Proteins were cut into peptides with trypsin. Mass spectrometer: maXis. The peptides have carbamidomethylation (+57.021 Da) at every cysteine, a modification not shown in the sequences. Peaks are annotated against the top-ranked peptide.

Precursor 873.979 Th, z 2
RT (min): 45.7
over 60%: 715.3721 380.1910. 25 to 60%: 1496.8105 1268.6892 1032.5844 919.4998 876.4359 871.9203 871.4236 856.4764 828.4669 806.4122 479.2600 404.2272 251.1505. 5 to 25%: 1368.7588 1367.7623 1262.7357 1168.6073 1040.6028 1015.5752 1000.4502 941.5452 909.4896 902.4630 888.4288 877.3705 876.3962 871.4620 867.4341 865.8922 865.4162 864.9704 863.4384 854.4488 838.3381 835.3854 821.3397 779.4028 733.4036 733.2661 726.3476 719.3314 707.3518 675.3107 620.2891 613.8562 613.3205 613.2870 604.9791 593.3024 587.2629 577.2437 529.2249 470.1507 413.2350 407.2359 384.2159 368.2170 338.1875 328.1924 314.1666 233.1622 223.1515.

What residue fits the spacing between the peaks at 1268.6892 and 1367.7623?
Difference 99.0731, in line with valine (V) (residue mass 99.0684).

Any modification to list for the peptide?
No, there is none to report.

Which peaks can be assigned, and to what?
404.2272 -> y4, 715.3721 -> y7 +PVD, 828.4669 -> y8 +L, 941.5452 -> y9 +L, 1040.6028 -> y10 +V, 1268.6892 -> y13 +GGN, 1367.7623 -> y14 +V, 1496.8105 -> y15 +E, 251.1505 -> b2 +HL, 380.1910 -> b3 +E, 479.2600 -> b4 +V, 593.3024 -> b6 +GG, 707.3518 -> b7 +N, 806.4122 -> b8 +V, 919.4998 -> b9 +L, 1032.5844 -> b10 +L, 902.4630 -> b9-NH3, 1015.5752 -> b10-NH3, 223.1515 -> a2, 864.9704 -> precursor-H2O++, 1368.7588 -> y14 isotope

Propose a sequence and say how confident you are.
#1 HLEVGGNVLLPVDTAGR - secure